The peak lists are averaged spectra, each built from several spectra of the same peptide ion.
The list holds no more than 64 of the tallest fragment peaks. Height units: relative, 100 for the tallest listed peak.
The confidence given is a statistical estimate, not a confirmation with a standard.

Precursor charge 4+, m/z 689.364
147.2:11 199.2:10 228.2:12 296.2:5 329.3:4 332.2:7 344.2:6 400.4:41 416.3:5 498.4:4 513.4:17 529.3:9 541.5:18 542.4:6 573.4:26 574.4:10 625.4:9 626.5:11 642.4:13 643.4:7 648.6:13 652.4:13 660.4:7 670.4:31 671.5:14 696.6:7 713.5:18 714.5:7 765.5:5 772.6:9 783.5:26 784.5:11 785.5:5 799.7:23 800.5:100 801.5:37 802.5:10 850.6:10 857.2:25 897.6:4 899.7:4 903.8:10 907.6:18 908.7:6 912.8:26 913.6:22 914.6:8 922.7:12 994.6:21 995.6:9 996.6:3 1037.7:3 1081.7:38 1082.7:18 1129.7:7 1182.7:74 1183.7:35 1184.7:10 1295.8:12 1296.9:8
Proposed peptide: KMEAINLIEDSTNITSSGHSLLGPVK, probability 99%
PTMs: none | Formula: C118H200N32O41S | Monoisotopic mass: 2753.4269 Da | Share of listed intensity explained: 75% | Backbone bonds with an ion: 16 of 25
Fragment matches: 147.2 y1, 228.2 y2-18, 344.2 b6^2, 400.4 y4, 513.4 y5, 541.5 y11^2, 573.4 b5, 574.4 b5 M+1, 626.5 y6, 648.6 y13^2, 652.4 y19^3, 670.4 b6-17, 671.5 b6-17 M+1, 713.5 y7, 714.5 y7 M+1, 783.5 b7-17, 784.5 b7-17 M+1, 799.7 y16^2, 800.5 b7, 801.5 b7 M+1, 850.6 y8, 857.2 y17^2, 907.6 y9, 908.7 y9 M+1, 912.8 y18-18^2, 994.6 y10, 995.6 y10 M+1, 1081.7 y11, 1082.7 y11 M+1, 1129.7 a10, 1182.7 y12, 1295.8 y13, 1296.9 y13 M+1

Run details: The material is from Zea mays. Peptides were fragmented with HCD. The fragment scans are low resolution (about ±0.5 m/z).